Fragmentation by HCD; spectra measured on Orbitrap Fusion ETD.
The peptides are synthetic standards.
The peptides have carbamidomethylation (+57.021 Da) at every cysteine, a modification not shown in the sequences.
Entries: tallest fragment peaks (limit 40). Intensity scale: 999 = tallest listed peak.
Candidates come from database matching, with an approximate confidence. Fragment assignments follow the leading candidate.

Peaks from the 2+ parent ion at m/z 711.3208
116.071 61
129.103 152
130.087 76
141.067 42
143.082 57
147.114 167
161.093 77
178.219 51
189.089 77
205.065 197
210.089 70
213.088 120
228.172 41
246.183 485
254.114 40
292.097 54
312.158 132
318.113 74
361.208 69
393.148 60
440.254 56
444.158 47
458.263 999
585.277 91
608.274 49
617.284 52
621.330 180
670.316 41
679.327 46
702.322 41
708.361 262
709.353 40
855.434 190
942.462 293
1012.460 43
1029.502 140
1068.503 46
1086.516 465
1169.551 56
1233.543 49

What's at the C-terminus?
Lysine (K).

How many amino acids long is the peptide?
Number of residues: 13.

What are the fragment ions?
147.114 is y1, 246.183 is y2, 361.208 is y3, 458.263 is y4, 621.330 is y5, 708.361 is y6, 855.434 is y7, 942.462 is y8, 1029.502 is y9, 1086.516 is y10, 1233.543 is y11, 617.284 is y11^2, 189.089 is b2, 393.148 is b4, 129.103 is y1-H2O, 130.087 is y1-NH3, 228.172 is y2-H2O, 440.254 is y4-H2O, 1012.460 is y9-NH3, 1068.503 is y10-H2O, 1169.551 is y11-CH4SO, 585.277 is y11-CH4SO^2, 608.274 is y11-H2O^2, 318.113 is b3-H2O, 161.093 is a2, 679.327 is p-CH4SO^2, 702.322 is p-H2O^2, 205.065 is M[+15.9949]G internal, 213.088 is PD internal, 292.097 is M[+15.9949]GS internal, 312.158 is PDV internal, 709.353 is y6 isotope

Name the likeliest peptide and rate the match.
STM[+15.9949]GSSFSYPDVK - near certain